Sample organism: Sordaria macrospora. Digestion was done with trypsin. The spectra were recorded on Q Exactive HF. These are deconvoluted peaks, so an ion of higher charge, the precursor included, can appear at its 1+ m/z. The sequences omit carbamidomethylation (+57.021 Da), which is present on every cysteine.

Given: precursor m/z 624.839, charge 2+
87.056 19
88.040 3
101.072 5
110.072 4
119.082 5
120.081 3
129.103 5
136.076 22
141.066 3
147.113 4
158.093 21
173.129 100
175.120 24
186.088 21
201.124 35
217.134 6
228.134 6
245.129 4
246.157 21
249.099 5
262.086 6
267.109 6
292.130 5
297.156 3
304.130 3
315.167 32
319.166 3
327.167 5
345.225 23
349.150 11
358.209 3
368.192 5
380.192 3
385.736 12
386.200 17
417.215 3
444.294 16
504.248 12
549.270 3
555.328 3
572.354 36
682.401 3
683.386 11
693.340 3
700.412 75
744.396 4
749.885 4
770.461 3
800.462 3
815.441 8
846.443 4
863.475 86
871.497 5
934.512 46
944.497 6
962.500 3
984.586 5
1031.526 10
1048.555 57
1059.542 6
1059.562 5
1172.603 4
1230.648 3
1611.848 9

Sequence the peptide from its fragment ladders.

With m/z 624.839 and charge 2+, the precursor has a neutral mass of 1247.663 Da.

Here is the y series, read from the C-terminus and starting from water plus a proton (19.018):
y1 175.120: +156.102 = R
y2 246.157: +71.037 = A
y3 345.225: +99.068 = V
y4 444.294: +99.069 = V
y5 572.354: +128.060 = Q
y6 700.412: +128.058 = Q
y7 863.475: +163.063 = Y
y8 934.512: +71.037 = A
y9 1048.555: +114.043 = N
Remaining mass between the last y ion and MH+: 200.12 = possibly L/I + S, or T + V

Reading from the N-terminal end, the b series starts at a proton (1.007):
b2 201.124: +200.117 = possibly L/I + S, or T + V
b3 315.167: +114.043 = N
b4 386.200: +71.033 = A
b5 549.270: +163.070 = Y

Putting the steps together: <200.117>NAYQQVVAR. This is not a full sequence.

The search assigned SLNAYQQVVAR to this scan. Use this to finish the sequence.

200.117: SL, 200.116 by calculation
Peptide mass: 1247.662 Da (calculated).

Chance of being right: 99%
Fragment assignments: imm. N 87.06, imm. Q 101.07, imm. Y 136.08, y1-NH3 158.09, a2 173.13, y1 175.12, int. NA 186.09, b2 201.12, int. LN 228.13, y2 246.16, int. YQ 292.13, b3-H2O 297.16, b3 315.17, y3 345.23, int. NAY 349.15, a4 358.21, b4-H2O 368.19, b4 386.20, y4 444.29, b5 549.27, y5-NH3 555.33, y5 572.35, y6-NH3 683.39, y6 700.41, y7-NH3 846.44, y7 863.48, y8 934.51, y9-NH3 1031.53, y9 1048.56